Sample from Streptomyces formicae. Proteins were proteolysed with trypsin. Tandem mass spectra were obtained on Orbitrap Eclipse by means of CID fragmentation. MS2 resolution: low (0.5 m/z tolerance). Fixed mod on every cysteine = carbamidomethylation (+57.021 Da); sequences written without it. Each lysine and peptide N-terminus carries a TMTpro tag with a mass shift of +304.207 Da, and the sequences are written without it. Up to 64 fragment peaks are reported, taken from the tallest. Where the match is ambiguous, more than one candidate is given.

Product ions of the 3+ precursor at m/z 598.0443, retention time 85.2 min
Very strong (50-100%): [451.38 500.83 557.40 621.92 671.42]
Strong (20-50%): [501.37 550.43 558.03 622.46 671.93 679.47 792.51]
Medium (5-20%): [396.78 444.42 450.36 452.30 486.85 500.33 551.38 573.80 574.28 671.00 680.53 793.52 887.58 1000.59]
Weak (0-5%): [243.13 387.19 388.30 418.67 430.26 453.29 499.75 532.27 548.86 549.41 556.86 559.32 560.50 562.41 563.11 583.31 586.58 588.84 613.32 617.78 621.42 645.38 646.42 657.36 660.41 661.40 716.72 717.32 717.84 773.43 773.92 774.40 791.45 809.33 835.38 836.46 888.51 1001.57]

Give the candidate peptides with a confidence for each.
QVQLNILEVK (prob. 0.99)

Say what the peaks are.
451.38 -> y1, 500.83 -> b6^2, 557.40 -> b7^2, 671.42 -> b9^2, 621.92 -> b8^2, 550.43 -> y2, 679.47 -> y3, 792.51 -> y4, 444.42 -> b5^2 or y5-18^2, 452.30 -> y1+i, 1000.59 -> b6, 551.38 -> y2+i, 887.58 -> b5, 793.52 -> y4+i, 773.43 -> b4, 661.40 -> y3-18, 1001.57 -> b6+i, 660.41 -> b3, 888.51 -> b5+i